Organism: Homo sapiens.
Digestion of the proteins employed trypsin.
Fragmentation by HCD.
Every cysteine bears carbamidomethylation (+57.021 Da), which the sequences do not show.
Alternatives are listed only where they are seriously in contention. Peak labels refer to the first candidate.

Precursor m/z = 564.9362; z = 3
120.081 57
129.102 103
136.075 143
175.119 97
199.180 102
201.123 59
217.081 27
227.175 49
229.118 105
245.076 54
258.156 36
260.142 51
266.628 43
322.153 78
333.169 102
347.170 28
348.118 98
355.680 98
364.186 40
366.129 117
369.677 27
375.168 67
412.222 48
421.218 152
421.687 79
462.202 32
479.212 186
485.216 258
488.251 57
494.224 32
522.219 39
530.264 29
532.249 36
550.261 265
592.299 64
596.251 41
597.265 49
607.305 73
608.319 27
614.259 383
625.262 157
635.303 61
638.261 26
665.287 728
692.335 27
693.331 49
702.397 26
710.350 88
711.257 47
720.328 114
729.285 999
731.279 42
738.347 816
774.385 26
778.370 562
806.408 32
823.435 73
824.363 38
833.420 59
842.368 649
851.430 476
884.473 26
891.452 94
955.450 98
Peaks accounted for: y1 +R = 175.119 | y2 +M[Oxidation] = 322.153 | y3 +Y = 485.216 | y4 +E = 614.259 | y5 +D = 729.285 | y6 +L = 842.368 | y6++ = 421.687 | y7 +I = 955.450 | b2 +MK = 260.142 | b3 +D = 375.168 | b4 +S = 462.202 | b5 +Y = 625.262 | b6 +L = 738.347 | b6++ = 369.677 | b7 +I = 851.430 | y2-CH4SO = 258.156 | y3-CH4SO = 421.218 | y4-CH4SO = 550.261 | y4-H2O = 596.251 | y5-CH4SO = 665.287 | y6-CH4SO = 778.370 | y6-H2O = 824.363 | y7-CH4SO = 891.452 | b7-H2O = 833.420 | a3 = 347.170 | a5 = 597.265 | a6 = 710.350 | a7 = 823.435 | int(LI-CO) = 199.180 | int(LD-CO) = 201.123 | int(DE-CO) = 217.081 | int(LI) = 227.175 | int(LD) = 229.118 | int(DE) = 245.076 | int(DSY-H2O) = 348.118 | int(SYL) = 364.186 | int(DSY) = 366.129 | int(DSYL) = 479.212 | int(KDSY) = 494.224 | imm(Y) = 136.075
Proposed sequence: MKDSYLILDEYM[Oxidation]R
Confidence: secure
Alternatives: n/a
Modifications: oxidation on M12
Error: -1.8 ppm
Explained intensity: 86%
From protein: S-adenosylmethionine-dependent nucleotide dehydratase RSAD2 (RSAD2, Q8WXG1)
Protein positions: 297-309
Stretches of unproven order: M1-K2